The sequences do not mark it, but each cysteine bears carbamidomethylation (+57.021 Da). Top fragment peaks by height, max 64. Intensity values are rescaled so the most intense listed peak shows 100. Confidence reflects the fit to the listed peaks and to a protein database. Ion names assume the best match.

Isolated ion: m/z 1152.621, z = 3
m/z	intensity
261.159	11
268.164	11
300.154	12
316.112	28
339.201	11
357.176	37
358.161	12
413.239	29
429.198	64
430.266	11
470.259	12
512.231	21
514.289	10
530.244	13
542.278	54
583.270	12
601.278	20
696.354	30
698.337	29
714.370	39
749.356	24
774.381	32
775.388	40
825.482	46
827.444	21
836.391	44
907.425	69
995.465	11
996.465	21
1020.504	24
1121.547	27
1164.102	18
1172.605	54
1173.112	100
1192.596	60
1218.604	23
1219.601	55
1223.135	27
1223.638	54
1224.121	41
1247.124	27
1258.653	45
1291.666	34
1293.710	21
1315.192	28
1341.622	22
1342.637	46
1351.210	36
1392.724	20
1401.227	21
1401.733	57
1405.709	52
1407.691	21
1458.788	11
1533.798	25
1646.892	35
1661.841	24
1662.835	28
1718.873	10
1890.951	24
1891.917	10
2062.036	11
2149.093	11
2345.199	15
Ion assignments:
749.356  y7
836.391  y8
907.425  y9
1020.504  y10
1121.547  y11
1192.596  y12
1291.666  y13
1405.709  y14
1533.798  y15
1646.892  y16
1890.951  y18
1172.605  y23++
1223.135  y24++
1258.653  y25++
1315.192  y26++
1401.227  y28++
413.239  b4
542.278  b5
827.444  b8
1164.102  y23-NH3++
1392.724  y28-NH3++
300.154  internal-IAD
316.112  internal-ADE
358.161  internal-DEI
429.198  internal-IADE
1173.112  y23++ 13C
1223.638  y24++ 13C
1401.733  y28++ 13C
Proposed sequence: IIADEITAIATPVSGIEDLKNVATIASGSIEMGR
How sure: 99%
Also possible: none close
Modifications: none; Formula: C149H255N39O52S; Calculated monoisotopic mass: 3454.8229 Da; Bonds covered: 18 of 33; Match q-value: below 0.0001; Protein match: Nuclear-encoded-like protein of chloroplast gro (CPN60_2, B7FRS0); Measured neutral mass: 3454.841 Da

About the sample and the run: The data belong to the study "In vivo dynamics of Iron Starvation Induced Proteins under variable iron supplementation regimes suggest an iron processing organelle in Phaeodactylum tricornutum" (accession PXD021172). Organism of origin: Phaeodactylum tricornutum. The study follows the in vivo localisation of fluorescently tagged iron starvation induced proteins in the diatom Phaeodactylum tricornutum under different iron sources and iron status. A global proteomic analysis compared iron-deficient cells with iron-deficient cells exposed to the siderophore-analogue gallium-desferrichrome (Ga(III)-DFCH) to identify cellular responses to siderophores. Protein digestion was performed with trypsin. The experiment used Q Exactive Plus as its mass spectrometer.